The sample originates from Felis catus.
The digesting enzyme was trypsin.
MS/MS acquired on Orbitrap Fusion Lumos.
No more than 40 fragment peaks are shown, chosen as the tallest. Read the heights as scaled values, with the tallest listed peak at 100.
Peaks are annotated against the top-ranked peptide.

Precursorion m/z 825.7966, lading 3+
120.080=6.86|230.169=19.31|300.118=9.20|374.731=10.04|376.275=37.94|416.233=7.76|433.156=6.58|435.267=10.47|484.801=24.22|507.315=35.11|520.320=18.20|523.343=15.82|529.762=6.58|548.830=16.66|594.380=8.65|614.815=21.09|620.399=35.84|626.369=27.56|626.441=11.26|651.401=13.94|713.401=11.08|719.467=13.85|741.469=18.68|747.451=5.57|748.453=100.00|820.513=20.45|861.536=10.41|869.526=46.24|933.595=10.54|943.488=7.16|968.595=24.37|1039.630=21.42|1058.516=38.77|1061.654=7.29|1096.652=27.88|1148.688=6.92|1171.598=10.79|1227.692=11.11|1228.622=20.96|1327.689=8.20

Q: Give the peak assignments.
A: 1058.516 -> b8, 376.275 -> y1, 620.399 -> y3, 507.315 -> y2, 626.369 -> b4, 1228.622 -> b10, 820.513 -> y5, 230.169 -> whole tag, 719.467 -> y4, 713.401 -> b5, 1171.598 -> b9, 933.595 -> y6, 1327.689 -> b11, 416.233 -> b2, 1061.654 -> y8, 943.488 -> b7, 1148.688 -> y9, 433.156 -> int STED

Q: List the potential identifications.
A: [TMT6plex]-GEPISTEDLGVSGALTVLMK[TMT6plex] [99%]

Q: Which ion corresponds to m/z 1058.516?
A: The peak at m/z 1058.516 is the ion b8, which here means the first 8 residues (GEPISTED), charge 1+.

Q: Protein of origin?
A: C-1-tetrahydrofolate synthase, cytoplasmic (MTHFD1, A0ABI8A560), residues 597 to 616.

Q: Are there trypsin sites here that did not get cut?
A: None.